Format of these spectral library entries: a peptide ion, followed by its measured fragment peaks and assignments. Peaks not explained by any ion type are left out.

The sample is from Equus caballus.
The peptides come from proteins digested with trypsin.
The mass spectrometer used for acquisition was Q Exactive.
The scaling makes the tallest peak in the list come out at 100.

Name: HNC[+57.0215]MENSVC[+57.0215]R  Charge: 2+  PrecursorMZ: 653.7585
158.093 : 17 y1-17
175.119 : 54 y1
224.115 : 17 a2
235.083 : 57 b2-17
252.109 : 99 b2
275.081 : 17 NC[+57.0215] internal
318.124 : 30 y2-17
335.150 : 15 y2
412.141 : 12 b3
434.217 : 10 y3
521.251 : 25 y4
618.268 : 10 y5-17
635.291 : 37 y5
764.337 : 31 y6
895.379 : 38 y7
1055.407 : 79 y8
1152.424 : 20 y9-17
1169.451 : 100 y9
Assignment confidence: 0.99